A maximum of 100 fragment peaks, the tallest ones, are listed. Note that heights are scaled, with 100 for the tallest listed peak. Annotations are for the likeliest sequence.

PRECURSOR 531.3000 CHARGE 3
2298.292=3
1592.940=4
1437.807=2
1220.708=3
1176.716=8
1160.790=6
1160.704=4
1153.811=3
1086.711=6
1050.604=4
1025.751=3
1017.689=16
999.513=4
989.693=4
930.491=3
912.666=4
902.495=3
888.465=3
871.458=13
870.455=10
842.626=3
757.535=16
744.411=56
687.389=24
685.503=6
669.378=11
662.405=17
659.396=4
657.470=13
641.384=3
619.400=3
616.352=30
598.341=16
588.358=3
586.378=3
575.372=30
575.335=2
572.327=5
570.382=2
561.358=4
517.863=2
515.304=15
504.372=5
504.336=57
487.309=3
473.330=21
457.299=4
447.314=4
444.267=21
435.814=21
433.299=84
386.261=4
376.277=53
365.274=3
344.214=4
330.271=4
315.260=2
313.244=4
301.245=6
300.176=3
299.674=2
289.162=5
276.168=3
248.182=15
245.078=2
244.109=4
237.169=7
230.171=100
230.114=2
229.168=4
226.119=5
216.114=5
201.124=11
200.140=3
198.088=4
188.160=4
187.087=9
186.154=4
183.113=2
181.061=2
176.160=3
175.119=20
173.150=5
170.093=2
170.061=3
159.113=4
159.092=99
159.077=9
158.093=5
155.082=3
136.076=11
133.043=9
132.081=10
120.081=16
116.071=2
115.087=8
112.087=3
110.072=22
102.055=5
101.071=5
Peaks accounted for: int(SA) = 159.077 | imm. W = 159.092 | int(GW-CO) = 216.114 | int(TAG) = 230.114 | cleaved tag = 230.171 | int(GW) = 244.109 | a1 = 301.245 | y1 = 376.277 | y2 = 433.299 | b2 = 444.267 | a3 = 487.309 | y3 = 504.336 | b3 = 515.304 | y4 = 575.372 | a4 = 588.358 | b4-H2O = 598.341 | b4 = 616.352 | a5 = 659.396 | y5 = 662.405 | b5-H2O = 669.378 | b5 = 687.389 | b6 = 744.411 | a7 = 902.495 | b7 = 930.491 | b8-H2O = 999.513
Candidates, best first:
  (tmt)-VDATAGWSAAGK(tmt) [high]
Chemical formula: C65[13C]8H116N16[15N]2O21
Backbone bonds with an ion: 10 of 11
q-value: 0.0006
From protein: Cleavage and polyadenylation specificity factor subunit 1 (CPSF1, Q10570)
Organism: Homo sapiens
Precursor neutral mass: 1590.878 Da
Order not shown by the fragments: V1-D2

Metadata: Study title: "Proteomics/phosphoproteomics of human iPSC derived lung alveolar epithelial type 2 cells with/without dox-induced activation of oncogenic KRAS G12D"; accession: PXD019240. Species: Homo sapiens. Proteolysis was carried out with trypsin. The peptides were measured on Q Exactive HF-X. Processing: isotope clusters collapsed and converted to charge 1; other peaks left as measured.